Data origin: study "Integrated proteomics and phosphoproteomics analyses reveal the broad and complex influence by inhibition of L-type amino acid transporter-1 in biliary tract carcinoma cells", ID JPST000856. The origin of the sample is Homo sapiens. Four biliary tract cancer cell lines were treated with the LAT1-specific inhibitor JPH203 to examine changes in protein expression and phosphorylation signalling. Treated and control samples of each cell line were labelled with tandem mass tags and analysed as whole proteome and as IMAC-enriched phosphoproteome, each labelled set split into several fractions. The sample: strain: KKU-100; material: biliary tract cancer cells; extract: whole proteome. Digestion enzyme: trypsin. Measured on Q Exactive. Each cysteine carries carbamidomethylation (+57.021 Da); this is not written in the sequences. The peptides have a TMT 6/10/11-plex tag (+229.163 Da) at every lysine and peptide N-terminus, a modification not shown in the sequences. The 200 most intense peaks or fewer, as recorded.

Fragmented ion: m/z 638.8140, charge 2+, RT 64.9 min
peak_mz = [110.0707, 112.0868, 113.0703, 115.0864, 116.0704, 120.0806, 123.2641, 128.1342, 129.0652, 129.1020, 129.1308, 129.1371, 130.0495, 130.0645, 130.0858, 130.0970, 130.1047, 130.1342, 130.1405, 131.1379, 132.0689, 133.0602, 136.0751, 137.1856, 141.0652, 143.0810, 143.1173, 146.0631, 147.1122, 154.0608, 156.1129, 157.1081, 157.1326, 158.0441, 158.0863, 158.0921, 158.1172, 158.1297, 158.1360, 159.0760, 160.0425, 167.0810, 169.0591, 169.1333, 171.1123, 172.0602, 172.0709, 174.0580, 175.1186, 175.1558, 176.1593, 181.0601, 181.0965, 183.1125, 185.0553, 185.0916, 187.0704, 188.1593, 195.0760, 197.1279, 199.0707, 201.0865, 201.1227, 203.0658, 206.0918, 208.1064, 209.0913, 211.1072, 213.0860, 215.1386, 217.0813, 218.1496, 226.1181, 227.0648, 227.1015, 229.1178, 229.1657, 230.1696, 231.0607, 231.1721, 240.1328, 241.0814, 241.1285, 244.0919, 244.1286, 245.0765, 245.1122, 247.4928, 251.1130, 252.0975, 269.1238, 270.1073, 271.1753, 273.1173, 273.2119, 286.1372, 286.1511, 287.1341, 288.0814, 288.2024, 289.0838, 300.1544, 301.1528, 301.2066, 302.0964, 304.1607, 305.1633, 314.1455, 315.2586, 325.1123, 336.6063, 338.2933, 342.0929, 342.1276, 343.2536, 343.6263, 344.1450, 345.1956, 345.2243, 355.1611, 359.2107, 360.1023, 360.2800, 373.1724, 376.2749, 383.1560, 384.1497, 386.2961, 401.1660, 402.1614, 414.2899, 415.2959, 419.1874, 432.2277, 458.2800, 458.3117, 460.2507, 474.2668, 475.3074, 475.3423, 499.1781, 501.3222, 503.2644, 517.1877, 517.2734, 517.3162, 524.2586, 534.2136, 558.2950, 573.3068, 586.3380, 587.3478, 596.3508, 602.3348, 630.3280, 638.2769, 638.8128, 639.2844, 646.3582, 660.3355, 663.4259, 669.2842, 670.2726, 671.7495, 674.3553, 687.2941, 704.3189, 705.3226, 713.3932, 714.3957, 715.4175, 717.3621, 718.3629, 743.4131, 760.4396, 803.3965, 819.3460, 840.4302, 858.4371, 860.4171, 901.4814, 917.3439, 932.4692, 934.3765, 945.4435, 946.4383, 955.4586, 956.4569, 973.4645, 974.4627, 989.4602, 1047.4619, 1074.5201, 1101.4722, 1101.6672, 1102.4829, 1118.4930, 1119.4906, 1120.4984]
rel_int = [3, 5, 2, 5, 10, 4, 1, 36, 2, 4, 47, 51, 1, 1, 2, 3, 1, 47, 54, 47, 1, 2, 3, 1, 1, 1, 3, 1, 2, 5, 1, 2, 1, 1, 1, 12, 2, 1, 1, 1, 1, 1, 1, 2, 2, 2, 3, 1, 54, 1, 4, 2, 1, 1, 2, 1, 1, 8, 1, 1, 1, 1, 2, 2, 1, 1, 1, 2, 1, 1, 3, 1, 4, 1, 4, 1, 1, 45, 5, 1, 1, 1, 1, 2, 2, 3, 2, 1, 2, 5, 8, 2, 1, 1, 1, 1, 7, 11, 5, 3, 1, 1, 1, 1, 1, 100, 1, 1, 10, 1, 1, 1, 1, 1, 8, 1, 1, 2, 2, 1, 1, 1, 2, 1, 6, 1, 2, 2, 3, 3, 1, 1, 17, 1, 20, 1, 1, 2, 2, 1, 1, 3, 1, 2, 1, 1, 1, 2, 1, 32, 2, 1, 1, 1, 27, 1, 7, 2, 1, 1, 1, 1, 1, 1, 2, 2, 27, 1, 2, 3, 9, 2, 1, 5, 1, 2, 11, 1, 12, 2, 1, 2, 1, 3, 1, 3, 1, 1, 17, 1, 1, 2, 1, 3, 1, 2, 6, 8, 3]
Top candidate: LDDGIDDER
Estimated confidence: confident, 99%
Formula: C49[13C]4H86N13[15N]O22; Calculated monoisotopic mass: 1275.6146 Da; Precursor error: -0.9 ppm; Bond coverage: 8 of 8; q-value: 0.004; Precursor neutral mass: 1275.613 Da
Peaks accounted for: 175.1186 y1 +R, 304.1607 y2 +E, 419.1874 y3 +D, 534.2136 y4 +D, 704.3189 y6 +GI, 819.3460 y7 +D, 934.3765 y8 +D, 343.2536 b1 +L, 458.2800 b2 +D, 573.3068 b3 +D, 630.3280 b4 +G, 743.4131 b5 +I, 858.4371 b6 +D, 973.4645 b7 +D, 157.1081 y1-H2O, 158.0921 y1-NH3, 286.1511 y2-H2O, 287.1341 y2-NH3, 402.1614 y3-NH3, 517.1877 y4-NH3, 687.2941 y6-NH3, 917.3439 y8-NH3, 840.4302 b6-H2O, 955.4586 b7-H2O, 315.2586 a1, 602.3348 a4, 715.4175 a5, 638.8128 precursor(2+), 143.1173 internal GI-CO, 171.1123 internal GI, 201.1227 internal ID-CO, 203.0658 internal DD-CO, 217.0813 internal DE-CO, 227.0648 internal DE-H2O, 229.1178 internal ID, 231.0607 internal DD, 245.0765 internal DE, 286.1372 internal DGI, 288.0814 internal DDG, 342.0929 internal DDE-H2O, 344.1450 internal IDD, 360.1023 internal DDE, 401.1660 internal DDGI, 112.0868 imm(R-NH3), 230.1696 cleaved tag, 128.1342 tag reporter, 129.1308 tag reporter, 129.1371 tag reporter, 130.1342 tag reporter, 130.1405 tag reporter, 131.1379 tag reporter, 231.1721 cleaved tag isotope, 289.0838 internal DDG isotope, 305.1633 y2 isotope, 705.3226 y6 isotope, 956.4569 b7-H2O isotope, 974.4627 b7 isotope